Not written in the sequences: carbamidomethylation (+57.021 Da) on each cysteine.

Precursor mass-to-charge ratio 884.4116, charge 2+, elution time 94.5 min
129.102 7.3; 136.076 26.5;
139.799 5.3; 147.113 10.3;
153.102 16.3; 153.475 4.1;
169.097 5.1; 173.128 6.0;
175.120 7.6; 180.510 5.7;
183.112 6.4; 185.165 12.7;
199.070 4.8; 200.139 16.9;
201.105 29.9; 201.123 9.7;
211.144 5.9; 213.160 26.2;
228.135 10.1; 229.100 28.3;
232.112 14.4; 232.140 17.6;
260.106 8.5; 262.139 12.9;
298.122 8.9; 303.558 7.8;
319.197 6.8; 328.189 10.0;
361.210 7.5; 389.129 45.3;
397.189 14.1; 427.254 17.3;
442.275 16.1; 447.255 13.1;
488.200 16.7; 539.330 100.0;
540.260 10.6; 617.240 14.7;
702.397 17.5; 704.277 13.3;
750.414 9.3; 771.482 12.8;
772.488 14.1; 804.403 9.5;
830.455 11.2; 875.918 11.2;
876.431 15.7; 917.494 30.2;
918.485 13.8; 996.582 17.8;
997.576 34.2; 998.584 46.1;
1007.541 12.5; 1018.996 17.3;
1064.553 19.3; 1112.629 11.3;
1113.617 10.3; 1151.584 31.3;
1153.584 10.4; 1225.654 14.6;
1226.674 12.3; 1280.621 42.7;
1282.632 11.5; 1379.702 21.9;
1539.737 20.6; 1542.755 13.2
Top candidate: PMCVESFSQYPPLGR, probability 0.99
PTMs: only the fixed ones; Elemental formula: C78H118N20O23S2; Precursor mass error: -1.9 ppm; Cleavages seen: 12 of 14; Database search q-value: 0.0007; Order not shown by the fragments: P1-M2, P12-L13
Ion assignments: immonium Y (136.076) | y_1 (175.120) | a_2 (201.105) | internal PL (211.144) | b_2 (229.100) | internal CV-CO (232.112) | y_2 (232.140) | internal CV (260.106) | b_3 (389.129) | y_4 (442.275) | b_4 (488.200) | y_5 (539.330) | b_5 (617.240) | y_6 (702.397) | b_6 (704.277) | y_7 (830.455) | y_8 (917.494) | y_9 (1064.553) | y_10 (1151.584) | y_11 (1280.621) | y_12 (1379.702) | y_13 (1539.737)

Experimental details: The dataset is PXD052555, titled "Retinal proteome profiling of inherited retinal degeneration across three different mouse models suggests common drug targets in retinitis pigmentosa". Taxonomy: Mus musculus. Experimental condition: material: retina; genotype: Pde6b rd10 homozygous; health: retinitis pigmentosa model; time: postnatal day 38; setting: dark rearing to postnatal day 28, then cyclic light rearing for 9 days; sex: male. The protease here was trypsin. The spectra come from Q Exactive, and fragmentation was by HCD.